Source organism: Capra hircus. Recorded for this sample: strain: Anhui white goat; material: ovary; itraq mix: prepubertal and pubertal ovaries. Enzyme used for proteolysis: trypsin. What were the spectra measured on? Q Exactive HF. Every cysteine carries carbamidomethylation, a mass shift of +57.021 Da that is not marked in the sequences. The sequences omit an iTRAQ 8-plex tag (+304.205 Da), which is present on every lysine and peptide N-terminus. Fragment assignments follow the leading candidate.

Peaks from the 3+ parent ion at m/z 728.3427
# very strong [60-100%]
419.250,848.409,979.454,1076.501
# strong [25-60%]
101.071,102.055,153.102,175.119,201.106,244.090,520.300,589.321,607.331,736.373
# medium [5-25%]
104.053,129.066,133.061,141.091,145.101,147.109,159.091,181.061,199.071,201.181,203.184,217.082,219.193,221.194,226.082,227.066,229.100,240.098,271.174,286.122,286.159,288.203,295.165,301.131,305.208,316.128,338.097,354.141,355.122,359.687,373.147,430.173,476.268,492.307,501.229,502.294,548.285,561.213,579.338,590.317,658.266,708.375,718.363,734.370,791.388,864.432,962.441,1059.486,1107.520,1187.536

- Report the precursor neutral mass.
  A neutral mass of 2182.006 Da follows from (m/z − 1.00728) × 3.

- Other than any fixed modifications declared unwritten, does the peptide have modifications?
  Negative.

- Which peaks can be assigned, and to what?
  m/z 175.12: y1 +R
m/z 288.20: y2 +I
m/z 548.29: y4 +EM
m/z 734.37: y5 +W
m/z 791.39: y6 +G
m/z 848.41: y7 +G
m/z 1076.50: y9 +PM
m/z 419.25: b1 +N
m/z 520.30: b2 +T
m/z 607.33: b3 +S
m/z 736.37: b4 +E
m/z 864.43: b5 +Q
m/z 979.45: b6 +D
m/z 1107.52: b7 +Q
m/z 271.17: y2-NH3
m/z 1059.49: y9-NH3
m/z 502.29: b2-H2O
m/z 589.32: b3-H2O
m/z 590.32: b3-NH3
m/z 718.36: b4-H2O
m/z 962.44: b6-NH3
m/z 1187.54: b8-NH3
m/z 492.31: a2
m/z 579.34: a3
m/z 199.07: internal-SE-H2O
m/z 201.11: internal-PM-CO
m/z 217.08: internal-SE
m/z 229.10: internal-PM
m/z 244.09: internal-QD
m/z 286.12: internal-PMG
m/z 301.13: internal-GGW
m/z 316.13: internal-WE
m/z 373.15: internal-GWE
m/z 430.17: internal-GGWE
m/z 658.27: internal-PMGGWE
m/z 101.07: imm Q
m/z 102.06: imm E
m/z 104.05: imm M
m/z 159.09: imm W

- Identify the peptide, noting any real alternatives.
  NTSEQDQPMGGWEMIR, secure, 99%

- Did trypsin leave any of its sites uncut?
  No, none.

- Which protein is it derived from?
  Lamin B1 (A0A8C2PHM6), residues 505 to 520; it is shared, with other genes numbering 3.